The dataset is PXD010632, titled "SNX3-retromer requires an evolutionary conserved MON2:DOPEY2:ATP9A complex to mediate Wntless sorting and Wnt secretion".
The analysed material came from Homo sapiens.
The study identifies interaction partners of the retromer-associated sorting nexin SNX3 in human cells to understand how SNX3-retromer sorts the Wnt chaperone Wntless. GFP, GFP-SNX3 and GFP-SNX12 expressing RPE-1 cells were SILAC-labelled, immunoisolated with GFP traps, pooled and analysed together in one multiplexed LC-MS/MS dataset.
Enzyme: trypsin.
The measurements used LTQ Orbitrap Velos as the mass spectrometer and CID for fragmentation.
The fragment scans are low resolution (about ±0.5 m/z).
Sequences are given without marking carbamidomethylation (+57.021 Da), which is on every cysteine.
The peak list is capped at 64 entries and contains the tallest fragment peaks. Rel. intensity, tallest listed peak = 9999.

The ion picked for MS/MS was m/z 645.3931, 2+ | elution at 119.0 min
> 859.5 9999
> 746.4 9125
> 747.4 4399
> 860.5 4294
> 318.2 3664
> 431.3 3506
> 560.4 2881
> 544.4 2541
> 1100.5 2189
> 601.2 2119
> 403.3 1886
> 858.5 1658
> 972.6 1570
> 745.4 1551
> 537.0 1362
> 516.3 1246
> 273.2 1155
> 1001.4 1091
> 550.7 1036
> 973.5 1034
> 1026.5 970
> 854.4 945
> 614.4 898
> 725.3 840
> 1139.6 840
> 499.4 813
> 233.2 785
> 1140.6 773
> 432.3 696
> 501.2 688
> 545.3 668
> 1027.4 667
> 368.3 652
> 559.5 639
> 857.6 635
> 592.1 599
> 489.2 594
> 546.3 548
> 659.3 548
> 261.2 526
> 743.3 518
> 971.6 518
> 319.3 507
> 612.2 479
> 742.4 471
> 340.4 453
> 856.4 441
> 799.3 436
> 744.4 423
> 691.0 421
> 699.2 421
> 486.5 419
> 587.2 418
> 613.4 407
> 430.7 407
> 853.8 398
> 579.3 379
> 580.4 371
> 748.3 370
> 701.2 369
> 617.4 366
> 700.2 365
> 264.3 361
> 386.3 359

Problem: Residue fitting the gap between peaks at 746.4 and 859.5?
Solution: The distance between the peaks is 113.1, which fits the residue mass of leucine or isoleucine (L/I), 113.1.

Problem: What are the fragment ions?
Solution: 264.3 = y2, 746.4 = y7, 859.5 = y8, 972.6 = y9, 560.4 = y10(2+), 318.2 = b3, 431.3 = b4, 544.4 = b5, 659.3 = b6, 1026.5 = b10, 1139.6 = b11, 614.4 = y6-NH3, 403.3 = a4 or y4-NH3, 516.3 = a5 or y5-H2O, 432.3 = b4 M+1, 545.3 = b5 M+1, 747.4 = y7 M+1, 860.5 = y8 M+1, 973.5 = y9 M+1, 1027.4 = b10 M+1

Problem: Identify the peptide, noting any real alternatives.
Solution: GLFIIDPNGVIK[Label:2H(4)]
Match probability: 99%

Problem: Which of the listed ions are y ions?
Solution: y2, y7, y8, y9 and y10.